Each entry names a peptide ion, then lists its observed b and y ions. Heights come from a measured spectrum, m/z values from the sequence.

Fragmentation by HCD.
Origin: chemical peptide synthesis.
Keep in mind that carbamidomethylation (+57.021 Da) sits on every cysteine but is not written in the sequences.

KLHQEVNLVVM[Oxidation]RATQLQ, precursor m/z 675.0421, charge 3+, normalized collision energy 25
147.076;704 <y1> / 260.160;440 <y2> / 368.211;14 <b6²⁺>
379.245;23 <b3> / 388.219;52 <y3> / 425.233;145 <b7²⁺>
481.775;551 <b8²⁺> / 489.267;39 <y4> / 507.304;10 <b4>
531.309;373 <b9²⁺> / 560.304;12 <y5> / 580.843;96 <b10²⁺>
636.346;17 <b5> / 654.361;40 <b11²⁺> / 716.405;39 <y6>
732.411;69 <b12²⁺> / 735.415;37 <b6> / 767.930;145 <b13²⁺>
818.454;268 <b14²⁺> / 849.458;43 <b7> / 863.440;110 <y7>
882.483;1000 <b15²⁺> / 939.025;825 <b16²⁺> / 948.012;20 <y16²⁺>
962.509;310 <y8> / 1061.577;101 <y9> / 1061.610;101 <b9>
1160.679;12 <b10>

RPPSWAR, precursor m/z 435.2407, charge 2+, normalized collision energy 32
175.119;929 <y1> / 246.156;24 <y2> / 254.161;113 <b2>
308.664;118 <y5²⁺> / 312.666;38 <b5²⁺> / 357.190;419 <y6²⁺>
432.235;34 <y3> / 438.246;100 <b4> / 519.267;95 <y4>
616.320;437 <y5> / 624.325;180 <b5> / 695.362;259 <b6>
713.373;1000 <y6>

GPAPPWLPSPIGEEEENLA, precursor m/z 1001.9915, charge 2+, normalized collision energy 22
203.139;45 <y2> / 226.119;111 <b3> / 317.182;67 <y3>
323.171;40 <b4> / 606.303;397 <b6> / 719.388;1000 <b7>
890.374;43 <y8> / 903.472;153 <b9> / 1100.511;62 <y10>
1113.609;256 <b11> / 1284.595;266 <y12> / 1299.673;143 <b13>
1397.679;138 <y13> / 1428.716;104 <b14> / 1557.758;75 <b15>
1686.801;119 <b16> / 1800.844;64 <b17>

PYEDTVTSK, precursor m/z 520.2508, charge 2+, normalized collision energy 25
147.113;117 <y1> / 234.145;113 <y2> / 261.123;492 <b2>
335.193;131 <y3> / 390.166;160 <b3> / 434.261;35 <y4>
471.724;56 <y8²⁺> / 505.193;120 <b4> / 535.309;164 <y5>
606.241;34 <b5> / 650.336;332 <y6> / 705.309;42 <b6>
779.378;1000 <y7> / 806.357;22 <b7> / 942.441;672 <y8>

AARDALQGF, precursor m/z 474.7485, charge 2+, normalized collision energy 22
143.081;9 <b2> / 166.086;308 <y1> / 223.108;724 <y2>
299.183;19 <b3> / 299.669;29 <b6²⁺> / 351.166;121 <y3>
363.698;180 <b7²⁺> / 392.209;161 <b8²⁺> / 414.210;9 <b4>
464.250;18 <y4> / 485.247;66 <b5> / 598.331;501 <b6>
726.389;1000 <b7> / 783.411;292 <b8> / 806.416;20 <y7>

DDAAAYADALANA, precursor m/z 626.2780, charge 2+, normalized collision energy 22
204.098;777 <y2> / 231.061;507 <b2> / 275.135;234 <y3>
302.098;1000 <b3> / 373.135;864 <b4> / 444.173;916 <b5>
459.256;146 <y5> / 574.283;343 <y6> / 607.236;272 <b6>
645.320;385 <y7> / 808.384;451 <y8> / 864.337;258 <b9>
879.421;345 <y9> / 977.421;324 <b10> / 1048.458;185 <b11>

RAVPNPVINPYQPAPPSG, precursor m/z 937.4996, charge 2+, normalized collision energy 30
163.071;10 <y2> / 260.124;116 <y3> / 327.214;23 <b3>
357.177;1000 <y4> / 424.267;10 <b4> / 428.214;12 <y5>
481.283;12 <b9²⁺> / 525.267;121 <y6> / 529.809;14 <b10²⁺>
538.310;25 <b5> / 611.341;6 <b11²⁺> / 653.325;16 <y7>
675.370;12 <b12²⁺> / 723.896;9 <b13²⁺> / 734.431;23 <b7>
759.415;3 <b14²⁺> / 807.941;6 <b15²⁺> / 847.515;76 <b8>
913.441;20 <y9> / 961.558;110 <b9> / 1027.484;9 <y10>
1221.674;40 <b11> / 1349.732;187 <b12> / 1517.822;274 <b14>

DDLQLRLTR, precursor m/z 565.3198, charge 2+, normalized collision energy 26
175.119;106 <y1> / 231.061;17 <b2> / 276.167;21 <y2>
344.145;32 <b3> / 389.251;32 <y3> / 393.751;6 <y6²⁺>
450.293;1000 <y7²⁺> / 472.204;28 <b4> / 478.264;7 <b8²⁺>
507.806;591 <y8²⁺> / 585.288;6 <b5> / 658.436;5 <y5>
741.389;19 <b6> / 854.473;24 <b7> / 955.521;76 <b8>

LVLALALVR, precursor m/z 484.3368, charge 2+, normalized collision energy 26
175.119;52 <y1> / 213.160;432 <b2> / 286.200;20 <y5²⁺>
326.244;96 <b3> / 378.261;46 <y7²⁺> / 387.271;81 <y3>
397.281;57 <b4> / 458.309;208 <y4> / 571.393;291 <y5>
581.402;17 <b6> / 642.430;422 <y6> / 755.514;1000 <y7>
854.582;62 <y8>

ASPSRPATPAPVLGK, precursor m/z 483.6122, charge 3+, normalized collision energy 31
147.113;85 <y1> / 159.076;263 <b2> / 204.134;172 <y2>
256.129;4 <b3> / 257.173;126 <y5²⁺> / 298.661;6 <b6²⁺>
317.218;182 <y3> / 341.218;200 <y7²⁺> / 384.704;7 <b8²⁺>
391.742;9 <y8²⁺> / 433.230;8 <b9²⁺> / 499.262;9 <b5>
513.340;427 <y5> / 553.838;21 <y11²⁺> / 584.377;64 <y6>
596.315;9 <b6> / 597.354;156 <y12²⁺> / 645.880;1000 <y13²⁺>
667.352;12 <b7> / 681.429;224 <y7> / 689.396;37 <y14²⁺>
768.400;33 <b8> / 782.477;7 <y8> / 865.453;6 <b9>
936.490;3 <b10> / 950.567;23 <y10>

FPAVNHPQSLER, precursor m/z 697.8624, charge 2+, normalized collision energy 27
175.119;192 <y1> / 245.128;83 <b2> / 316.166;236 <b3>
415.234;146 <b4> / 490.749;174 <y8²⁺> / 529.277;159 <b5>
540.283;226 <y9²⁺> / 575.802;406 <y10²⁺> / 624.328;1000 <y11²⁺>
666.336;395 <b6> / 729.389;918 <y6> / 866.448;322 <y7>
978.479;144 <b9> / 980.491;547 <y8> / 1079.559;248 <y9>
1150.596;346 <y10> / 1220.606;121 <b11>

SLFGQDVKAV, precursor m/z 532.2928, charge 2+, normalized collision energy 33
118.086;220 <y1> / 189.123;228 <y2> / 201.123;1000 <b2>
317.218;784 <y3> / 330.190;97 <y6²⁺> / 348.192;78 <b3>
405.213;27 <b4> / 416.287;279 <y4> / 432.235;197 <y8²⁺>
531.314;285 <y5> / 533.272;17 <b5> / 648.299;56 <b6>
659.372;163 <y6> / 716.394;992 <y7> / 863.462;998 <y8>
946.499;62 <b9>

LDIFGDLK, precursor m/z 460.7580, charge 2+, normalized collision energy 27
147.113;126 <y1> / 229.118;524 <b2> / 260.197;391 <y2>
342.202;122 <b3> / 346.703;68 <y6²⁺> / 432.245;355 <y4>
579.314;937 <y5> / 692.398;1000 <y6> / 807.425;838 <y7>

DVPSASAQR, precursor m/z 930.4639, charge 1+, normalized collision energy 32
175.119;167 <y1> / 303.178;24 <y2> / 312.155;10 <b3>
374.215;22 <y3> / 461.247;31 <y4> / 532.284;15 <y5>
557.257;12 <b6> / 716.369;138 <y7> / 815.437;1000 <y8>